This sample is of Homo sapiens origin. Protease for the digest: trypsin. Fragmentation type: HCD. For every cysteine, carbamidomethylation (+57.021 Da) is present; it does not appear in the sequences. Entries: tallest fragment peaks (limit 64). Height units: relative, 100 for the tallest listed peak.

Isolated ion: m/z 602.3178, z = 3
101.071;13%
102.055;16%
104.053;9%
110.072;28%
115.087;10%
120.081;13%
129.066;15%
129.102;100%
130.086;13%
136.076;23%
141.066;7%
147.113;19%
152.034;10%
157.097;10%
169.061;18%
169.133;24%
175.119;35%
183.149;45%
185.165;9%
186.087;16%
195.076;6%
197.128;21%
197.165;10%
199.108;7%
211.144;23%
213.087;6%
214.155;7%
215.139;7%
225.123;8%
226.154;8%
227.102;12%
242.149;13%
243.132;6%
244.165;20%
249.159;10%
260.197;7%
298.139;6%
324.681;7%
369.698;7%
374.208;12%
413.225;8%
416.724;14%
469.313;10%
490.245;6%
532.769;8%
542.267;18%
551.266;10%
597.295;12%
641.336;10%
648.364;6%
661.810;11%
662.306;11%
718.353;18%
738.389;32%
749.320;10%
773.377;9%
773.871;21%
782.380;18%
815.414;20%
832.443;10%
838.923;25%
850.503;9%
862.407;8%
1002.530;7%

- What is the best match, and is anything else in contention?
  KLQLEETMPSPYGRR
Reliability: secure, 99%

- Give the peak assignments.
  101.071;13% [imm(Q)]
102.055;16% [imm(E)]
104.053;9% [imm(M)]
110.072;28% [unassigned]
115.087;10% [unassigned]
120.081;13% [unassigned]
129.066;15% [unassigned]
129.102;100% [unassigned]
130.086;13% [unassigned]
136.076;23% [imm(Y)]
141.066;7% [unassigned]
147.113;19% [unassigned]
152.034;10% [unassigned]
157.097;10% [unassigned]
169.061;18% [unassigned]
169.133;24% [unassigned]
175.119;35% [y1]
183.149;45% [unassigned]
185.165;9% [unassigned]
186.087;16% [unassigned]
195.076;6% [unassigned]
197.128;21% [unassigned]
197.165;10% [unassigned]
199.108;7% [unassigned]
211.144;23% [unassigned]
213.087;6% [unassigned]
214.155;7% [unassigned]
215.139;7% [unassigned]
225.123;8% [unassigned]
226.154;8% [unassigned]
227.102;12% [unassigned]
242.149;13% [unassigned]
243.132;6% [unassigned]
244.165;20% [unassigned]
249.159;10% [unassigned]
260.197;7% [unassigned]
298.139;6% [unassigned]
324.681;7% [y5++]
369.698;7% [unassigned]
374.208;12% [unassigned]
413.225;8% [b7-NH3++]
416.724;14% [y7++]
469.313;10% [unassigned]
490.245;6% [unassigned]
532.769;8% [y9++]
542.267;18% [unassigned]
551.266;10% [unassigned]
597.295;12% [y10++]
641.336;10% [unassigned]
648.364;6% [y5]
661.810;11% [y11++]
662.306;11% [y11++ iso1]
718.353;18% [y12++]
738.389;32% [unassigned]
749.320;10% [unassigned]
773.377;9% [y13-H2O++]
773.871;21% [y13-NH3++]
782.380;18% [y13++]
815.414;20% [y7-NH3]
832.443;10% [y7]
838.923;25% [y14++]
850.503;9% [unassigned]
862.407;8% [unassigned]
1002.530;7% [unassigned]

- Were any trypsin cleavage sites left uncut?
  Yes, 2: after K1 and R14.

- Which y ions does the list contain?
  y1, y5, y7, y9, y10, y11, y12, y13 and y14.

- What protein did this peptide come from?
  DNA topoisomerase 2-beta (TOP2B, Q02880), residues 1227 to 1241.

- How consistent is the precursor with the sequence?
  Theoretical m/z = 602.3173, thus error = +0.8 ppm.